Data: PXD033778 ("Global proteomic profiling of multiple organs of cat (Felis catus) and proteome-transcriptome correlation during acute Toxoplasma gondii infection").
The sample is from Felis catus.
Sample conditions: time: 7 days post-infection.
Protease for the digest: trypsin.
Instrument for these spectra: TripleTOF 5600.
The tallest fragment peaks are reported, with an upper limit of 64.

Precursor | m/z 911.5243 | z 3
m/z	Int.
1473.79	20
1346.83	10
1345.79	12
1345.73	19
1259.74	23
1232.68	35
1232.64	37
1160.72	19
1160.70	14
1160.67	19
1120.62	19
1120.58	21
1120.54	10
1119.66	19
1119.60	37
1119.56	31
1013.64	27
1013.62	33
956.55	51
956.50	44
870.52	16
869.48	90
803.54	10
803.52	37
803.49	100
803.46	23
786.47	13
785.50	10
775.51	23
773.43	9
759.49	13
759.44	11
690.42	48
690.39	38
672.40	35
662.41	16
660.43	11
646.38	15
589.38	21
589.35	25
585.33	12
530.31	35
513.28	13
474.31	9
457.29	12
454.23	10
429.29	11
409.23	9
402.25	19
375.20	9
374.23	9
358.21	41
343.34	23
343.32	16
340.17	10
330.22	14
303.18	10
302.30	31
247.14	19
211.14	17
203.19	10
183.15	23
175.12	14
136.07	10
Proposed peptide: (itraq8)-GLNTIPLFVQLLYSPIENIQR, 0.99
Molecular formula: C120[13C]7H206N31[15N]O34; Theoretical neutral mass: 2731.5579 Da; Precursor mass error: -2.5 ppm; Share of listed intensity explained: 51%; Bonds covered: 13 of 20; Precursor neutral mass: 2731.551 Da; Residues whose order the peaks leave open: G1-T4, P6-L7, P15-E17, N18-I19
Assigned peaks: {"136.07": "imm Y", "175.12": "y1", "183.15": "internal IP-CO", "211.14": "internal IP", "247.14": "internal FV", "303.18": "y2", "358.21": "internal PLF", "454.23": "internal PIEN", "513.28": "y4-NH3", "530.31": "y4", "672.40": "b4-H2O", "690.42": "b4", "786.47": "b5-NH3", "803.49": "b5", "869.48": "y7", "956.50": "y8", "956.55": "y16-H2O^2+", "1013.62": "b7", "1119.56": "y9", "1120.62": "y19-H2O^2+", "1160.70": "b8", "1232.68": "y10", "1345.73": "y11", "1473.79": "y12"}